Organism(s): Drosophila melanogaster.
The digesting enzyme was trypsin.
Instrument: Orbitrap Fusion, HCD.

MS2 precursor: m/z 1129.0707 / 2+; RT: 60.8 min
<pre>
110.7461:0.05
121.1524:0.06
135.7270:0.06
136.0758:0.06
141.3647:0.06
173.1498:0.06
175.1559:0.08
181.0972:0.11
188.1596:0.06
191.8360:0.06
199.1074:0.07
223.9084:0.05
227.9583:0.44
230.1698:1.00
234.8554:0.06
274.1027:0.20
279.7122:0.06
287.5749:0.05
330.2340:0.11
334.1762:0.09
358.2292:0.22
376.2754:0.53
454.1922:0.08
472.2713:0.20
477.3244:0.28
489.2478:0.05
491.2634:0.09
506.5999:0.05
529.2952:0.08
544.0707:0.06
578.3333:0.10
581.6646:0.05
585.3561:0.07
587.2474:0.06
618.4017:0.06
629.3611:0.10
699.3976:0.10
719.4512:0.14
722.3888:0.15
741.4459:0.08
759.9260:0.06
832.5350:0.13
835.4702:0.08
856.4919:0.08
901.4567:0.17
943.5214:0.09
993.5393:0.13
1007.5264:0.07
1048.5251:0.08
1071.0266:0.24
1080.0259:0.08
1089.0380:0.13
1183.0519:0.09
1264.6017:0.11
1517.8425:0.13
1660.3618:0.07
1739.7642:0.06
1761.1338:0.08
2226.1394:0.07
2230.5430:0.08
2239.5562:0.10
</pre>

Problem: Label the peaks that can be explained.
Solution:
| m/z | ion |
|---|---|
| 376.2754 | y1 |
| 578.3333 | y3 |
| 722.3888 | y5 |
| 835.4702 | y6 |
| 993.5393 | y8 |
| 358.2292 | b1 |
| 472.2713 | b2 |
| 585.3561 | b3 |
| 699.3976 | b4 |
| 901.4567 | b6 |
| 1048.5251 | b7 |
| 1264.6017 | b9 |
| 330.2340 | a1 |
| 274.1027 | DSA internal |
| 230.1698 | tag ion |

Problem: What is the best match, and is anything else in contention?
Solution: (+229.16)-QNLNSDFTDSALGSSDK(+229.16)
Assignment confidence: 99%
Other candidates: none found

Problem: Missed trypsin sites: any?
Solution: None.